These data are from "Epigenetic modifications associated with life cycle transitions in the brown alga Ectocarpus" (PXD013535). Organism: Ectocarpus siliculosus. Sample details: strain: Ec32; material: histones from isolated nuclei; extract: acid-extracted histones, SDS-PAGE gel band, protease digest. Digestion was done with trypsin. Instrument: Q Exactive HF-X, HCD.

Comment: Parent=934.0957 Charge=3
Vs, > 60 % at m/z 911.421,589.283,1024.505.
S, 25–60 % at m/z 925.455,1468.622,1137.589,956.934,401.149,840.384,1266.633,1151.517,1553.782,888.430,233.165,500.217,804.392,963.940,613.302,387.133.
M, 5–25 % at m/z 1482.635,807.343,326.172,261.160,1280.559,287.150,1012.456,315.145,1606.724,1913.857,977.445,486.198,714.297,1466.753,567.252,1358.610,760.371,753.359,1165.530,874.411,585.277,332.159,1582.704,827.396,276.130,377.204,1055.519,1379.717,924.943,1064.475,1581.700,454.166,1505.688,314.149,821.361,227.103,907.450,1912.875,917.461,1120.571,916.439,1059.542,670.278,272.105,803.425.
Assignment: C[Propionamide]PEVLFQPSFIGMESSGIHDC[Carbamidomethyl]TFK, 75%
Observed mass: 2799.265 Da
Labelled peaks: 272.105 = b2, 314.149 = internal PSF-H2O, 326.172 = internal PEV, 332.159 = internal PSF, 401.149 = b3, 500.217 = b4, 567.252 = y10-H2O^2, 613.302 = b5, 670.278 = y5, 760.371 = b6, 807.343 = y6, 888.430 = b7, 956.934 = y17^2, 977.445 = y8, 1012.456 = y18-NH3^2, 1064.475 = y9, 1151.517 = y10, 1280.559 = y11, 1468.622 = y13, 1581.700 = y14, 1582.704 = y14 13C, 1912.875 = y17